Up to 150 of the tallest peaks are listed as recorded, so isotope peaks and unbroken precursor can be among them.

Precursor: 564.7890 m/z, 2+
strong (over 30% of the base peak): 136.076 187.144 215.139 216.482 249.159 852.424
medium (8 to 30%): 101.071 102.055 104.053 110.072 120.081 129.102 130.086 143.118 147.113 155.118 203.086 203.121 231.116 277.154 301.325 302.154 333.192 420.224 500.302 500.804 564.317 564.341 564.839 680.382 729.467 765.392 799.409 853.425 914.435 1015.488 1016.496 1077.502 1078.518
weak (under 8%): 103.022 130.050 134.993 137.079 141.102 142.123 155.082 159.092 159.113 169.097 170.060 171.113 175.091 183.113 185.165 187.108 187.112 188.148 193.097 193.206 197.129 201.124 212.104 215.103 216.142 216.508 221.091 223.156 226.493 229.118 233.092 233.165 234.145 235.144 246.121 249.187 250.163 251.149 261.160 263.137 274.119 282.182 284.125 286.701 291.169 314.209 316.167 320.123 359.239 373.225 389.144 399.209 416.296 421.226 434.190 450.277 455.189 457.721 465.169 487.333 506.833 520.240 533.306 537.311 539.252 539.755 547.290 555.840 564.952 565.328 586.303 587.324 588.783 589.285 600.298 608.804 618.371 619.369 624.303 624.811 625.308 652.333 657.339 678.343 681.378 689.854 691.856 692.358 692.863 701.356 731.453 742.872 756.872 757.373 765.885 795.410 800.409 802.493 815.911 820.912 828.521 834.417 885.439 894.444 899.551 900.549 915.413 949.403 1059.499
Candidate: LYGDFLSWK (prob. 0.99)
Mods: none; Molecular formula: C56H77N11O14; Error: -1.5 ppm; Bond coverage: 8 of 8; Protein match: Trafficking protein particle complex subunit 9 (Trappc9, Q3U0M1); Location: 762-770; Organism: Mus musculus; Precursor neutral mass: 1127.563 Da; Stretches of unproven order: none
Matched peaks: 120.081: imm(F); 129.102: y1-18; 130.086: y1-17; 136.076: imm(Y); 137.079: imm(Y) M+1; 147.113: y1; 159.092: imm(W); 249.159: a2; 250.163: a2 M+1; 277.154: b2; 316.167: b3-18; 320.123: int. GDF; 333.192: y2; 420.224: y3; 421.226: y3 M+1; 533.306: y4; 680.382: y5; 795.410: y6; 834.417: y7-18; 852.424: y7; 853.425: y7 M+1; 1015.488: y8; 1016.496: y8 M+1
Likely co-fragmented peptide: TLVMAVYDFDRFSK [z=3] - 215.139: b2; 234.145: y2; 314.209: b3; 537.311: y4; 799.409: y6; 914.435: y7; 1077.502: y8

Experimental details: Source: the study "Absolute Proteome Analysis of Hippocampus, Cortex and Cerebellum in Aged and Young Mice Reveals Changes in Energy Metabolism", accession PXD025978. Sample: Mus musculus. Experimental condition: strain: C57BL/10J; extract: SDS lysate, MED FASP LysC and trypsin digest. Protease: trypsin. The fragmentation method was HCD, and the measurements were made on Q Exactive HF.